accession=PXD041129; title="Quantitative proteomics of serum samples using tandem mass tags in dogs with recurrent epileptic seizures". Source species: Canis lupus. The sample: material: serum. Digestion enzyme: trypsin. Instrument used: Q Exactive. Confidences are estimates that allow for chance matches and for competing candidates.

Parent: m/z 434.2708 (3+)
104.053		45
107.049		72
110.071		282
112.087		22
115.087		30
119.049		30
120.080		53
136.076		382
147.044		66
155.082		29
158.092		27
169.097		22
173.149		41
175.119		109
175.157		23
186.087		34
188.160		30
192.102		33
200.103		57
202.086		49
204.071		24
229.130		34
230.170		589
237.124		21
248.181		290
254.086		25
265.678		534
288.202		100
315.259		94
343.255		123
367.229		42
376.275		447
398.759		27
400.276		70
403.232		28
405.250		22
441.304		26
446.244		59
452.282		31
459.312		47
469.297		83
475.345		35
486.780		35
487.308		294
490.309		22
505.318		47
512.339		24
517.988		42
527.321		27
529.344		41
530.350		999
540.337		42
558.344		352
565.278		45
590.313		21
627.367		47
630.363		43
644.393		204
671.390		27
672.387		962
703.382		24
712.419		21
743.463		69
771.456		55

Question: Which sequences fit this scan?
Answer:
  (+229.16)-IGSANVPGK(+229.16), near certain, 99%

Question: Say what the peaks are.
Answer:
155.08,internal PG
158.09,internal AN-CO
186.09,internal AN
230.17,intact tag
265.68,y3++
315.26,a1+
343.26,b1+
376.28,y1+
400.28,b2+
459.31,a3+
469.30,b3-H2O+
487.31,b3+
512.34,y3-H2O+
530.35,y3+
540.34,b4-H2O+
558.34,b4+
644.39,a5+
672.39,b5+
743.46,y5+
771.46,b6+

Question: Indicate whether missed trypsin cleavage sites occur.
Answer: No, none.

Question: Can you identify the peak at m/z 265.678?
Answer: m/z 265.678 represents y3++, namely the last 3 residues (PGK), charge 2+.

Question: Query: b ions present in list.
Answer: b1, b2, b3, b4, b5 and b6.